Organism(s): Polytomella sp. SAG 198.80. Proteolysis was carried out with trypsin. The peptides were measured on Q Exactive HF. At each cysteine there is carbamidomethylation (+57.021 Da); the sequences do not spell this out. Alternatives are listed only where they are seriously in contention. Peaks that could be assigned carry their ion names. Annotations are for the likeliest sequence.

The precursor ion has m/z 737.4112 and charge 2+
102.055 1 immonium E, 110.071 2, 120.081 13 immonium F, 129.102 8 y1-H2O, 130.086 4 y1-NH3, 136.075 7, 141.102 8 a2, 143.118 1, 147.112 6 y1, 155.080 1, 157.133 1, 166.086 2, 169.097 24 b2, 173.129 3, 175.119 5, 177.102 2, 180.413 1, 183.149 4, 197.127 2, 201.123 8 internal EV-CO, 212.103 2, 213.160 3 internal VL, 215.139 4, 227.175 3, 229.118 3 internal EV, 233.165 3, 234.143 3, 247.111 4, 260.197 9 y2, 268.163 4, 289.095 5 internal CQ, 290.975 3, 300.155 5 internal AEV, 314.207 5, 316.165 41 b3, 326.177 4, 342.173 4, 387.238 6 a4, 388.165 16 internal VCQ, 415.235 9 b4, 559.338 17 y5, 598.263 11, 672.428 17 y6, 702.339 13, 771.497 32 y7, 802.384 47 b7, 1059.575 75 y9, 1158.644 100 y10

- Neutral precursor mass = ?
  It is 1472.808 Da, since (m/z − 1.00728) × 2 gives that value.

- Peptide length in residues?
  13 residues in total.

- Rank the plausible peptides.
  PAFVCQVLAEVIK (confident, 99%)

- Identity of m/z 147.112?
  That's y1 at m/z 147.112, in other words the last residue (K), charge 1+.

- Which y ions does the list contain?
  y1, y2, y5, y6, y7, y9 and y10.

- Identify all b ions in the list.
  b2, b3, b4 and b7.